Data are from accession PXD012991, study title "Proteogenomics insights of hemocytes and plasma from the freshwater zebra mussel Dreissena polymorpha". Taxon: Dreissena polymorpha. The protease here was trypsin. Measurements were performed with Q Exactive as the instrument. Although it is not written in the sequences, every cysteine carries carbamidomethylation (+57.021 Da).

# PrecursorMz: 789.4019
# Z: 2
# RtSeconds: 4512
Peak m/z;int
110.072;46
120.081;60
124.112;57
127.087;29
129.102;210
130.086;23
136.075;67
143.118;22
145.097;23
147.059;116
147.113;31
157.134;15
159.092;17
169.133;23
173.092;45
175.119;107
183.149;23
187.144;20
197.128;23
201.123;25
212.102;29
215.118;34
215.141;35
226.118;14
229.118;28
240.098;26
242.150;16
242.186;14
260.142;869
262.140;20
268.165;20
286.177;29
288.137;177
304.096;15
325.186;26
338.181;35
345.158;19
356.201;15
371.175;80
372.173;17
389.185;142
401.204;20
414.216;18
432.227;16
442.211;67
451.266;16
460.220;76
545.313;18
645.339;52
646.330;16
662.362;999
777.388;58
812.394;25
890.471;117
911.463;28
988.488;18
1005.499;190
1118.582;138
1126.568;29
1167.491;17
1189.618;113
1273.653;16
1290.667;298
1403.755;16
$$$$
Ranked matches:
1. (+43.01)-MITALDLDPNLYR 0.85
PTMs: carbamylation on the N-terminus | Formula: C69H112N18O22S | Calculated mass: 1576.7919 Da | Share of listed intensity explained: 80% | Cleavages seen: 11 of 12 | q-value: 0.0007 | Protein match: Myosin motor domain-containing protein (DPMN_026642, A0A9D4RDQ0) | Neutral mass: 1576.789 Da
Matched peaks: {"y(5)+": 662.362, "a(2)+": 260.142, "y(11)+": 1290.667, "y(8)+": 1005.499, "b(2)+": 288.137, "b(3)+": 389.185, "y(9)+": 1118.582, "y(7)+": 890.471, "a(1)+": 147.059, "y(10)+": 1189.618, "y(1)+": 175.119, "b(3)-H2O+": 371.175, "b(4)+": 460.220, "b(4)-H2O+": 442.211, "Y immonium": 136.075, "y(6)+": 777.388, "y(5)-NH3+": 645.339, "int. TA": 173.092, "y(2)+": 338.181, "int. PN": 212.102, "int. ITA": 286.177, "int. LD": 229.118, "int. PNL": 325.186, "int. LD-CO": 201.123, "int. TA-CO": 145.097, "int. TALD": 401.204, "int. ITA-H2O": 268.165, "a(4)+": 432.227, "y(3)+": 451.266, "y(12)+": 1403.755}